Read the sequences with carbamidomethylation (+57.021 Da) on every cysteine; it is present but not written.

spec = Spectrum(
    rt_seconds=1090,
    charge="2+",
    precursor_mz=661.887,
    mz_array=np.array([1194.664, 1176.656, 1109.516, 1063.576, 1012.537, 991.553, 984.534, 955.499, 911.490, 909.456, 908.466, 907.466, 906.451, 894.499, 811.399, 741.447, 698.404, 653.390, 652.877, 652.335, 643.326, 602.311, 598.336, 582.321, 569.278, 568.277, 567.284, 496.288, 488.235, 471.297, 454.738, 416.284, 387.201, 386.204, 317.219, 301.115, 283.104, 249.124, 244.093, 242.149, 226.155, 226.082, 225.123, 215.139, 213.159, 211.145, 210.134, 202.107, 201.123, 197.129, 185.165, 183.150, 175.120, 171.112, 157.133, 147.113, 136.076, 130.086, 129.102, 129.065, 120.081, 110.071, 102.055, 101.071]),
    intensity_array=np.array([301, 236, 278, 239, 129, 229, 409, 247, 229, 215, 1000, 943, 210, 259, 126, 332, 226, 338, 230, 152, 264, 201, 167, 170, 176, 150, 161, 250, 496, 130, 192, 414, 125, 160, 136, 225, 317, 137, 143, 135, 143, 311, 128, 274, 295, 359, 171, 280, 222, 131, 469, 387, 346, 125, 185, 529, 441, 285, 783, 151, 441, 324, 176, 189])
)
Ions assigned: 147.113: y1 | 317.219: y3 | 416.284: y4 | 741.447: y7 | 984.534: y9 | 1194.664: y11 | 226.155: b2 | 582.321: b5 | 1063.576: b10 | 1176.656: b11 | 129.102: y1-H2O | 130.086: y1-NH3 | 652.877: parent-H2O++ | 102.055: imm. E
Leading candidate: KPINEPLDVGIK
Match probability: 0.99
Matched intensity: 25%
Source protein: Flagellum-specific ATP synthase (VC_2130, Q9KQ71)
Residues: 137-148
Precursor neutral mass: 1321.759 Da

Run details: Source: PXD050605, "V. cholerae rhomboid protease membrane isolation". Taxon: Vibrio cholerae O1 biovar El Tor str. N16961. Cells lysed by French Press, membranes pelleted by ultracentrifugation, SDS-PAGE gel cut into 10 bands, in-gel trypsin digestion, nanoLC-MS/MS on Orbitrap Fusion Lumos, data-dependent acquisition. Proteolysis was carried out with trypsin. The spectra were recorded on Orbitrap Fusion Lumos.